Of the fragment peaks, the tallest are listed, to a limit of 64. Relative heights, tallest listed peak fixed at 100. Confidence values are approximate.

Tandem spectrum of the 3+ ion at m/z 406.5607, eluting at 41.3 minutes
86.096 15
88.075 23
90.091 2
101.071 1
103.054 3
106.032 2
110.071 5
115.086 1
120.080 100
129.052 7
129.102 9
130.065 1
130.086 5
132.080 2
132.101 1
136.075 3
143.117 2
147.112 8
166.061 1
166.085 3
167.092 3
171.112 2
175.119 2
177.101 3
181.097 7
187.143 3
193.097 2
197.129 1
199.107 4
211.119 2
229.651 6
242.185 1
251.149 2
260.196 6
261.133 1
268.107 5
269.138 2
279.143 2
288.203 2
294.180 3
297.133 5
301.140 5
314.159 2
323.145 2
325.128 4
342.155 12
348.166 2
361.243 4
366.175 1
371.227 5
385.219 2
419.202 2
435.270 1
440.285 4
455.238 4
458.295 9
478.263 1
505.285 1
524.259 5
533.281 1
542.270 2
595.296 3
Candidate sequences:
1. (cam)-FHISAFPTLK, low
2. FH(cam)ISAFPTLK, very low
Annotation (top candidate): 120.080 [imm F], 86.096 [imm L/I], 342.155 [b2+], 129.102 [y1-H2O+], 458.295 [y4+], 147.112 [y1+], 181.097 [int. PT-H2O], 229.651 [y4++], 260.196 [y2+], 130.086 [y1-NH3+], 110.071 [imm H], 524.259 [b4-H2O+], 455.238 [b3+], 361.243 [y3+], 199.107 [int. PT], 440.285 [y4-H2O+], 294.180 [y5-H2O++], 177.101 [a1+], 595.296 [b5-H2O+], 171.112 [int. PT-CO], 314.159 [a2+], 542.270 [b4+], 251.149 [int. HI], 242.185 [y2-H2O+]

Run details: Protein digestion was performed with trypsin. Fragmentation method: HCD.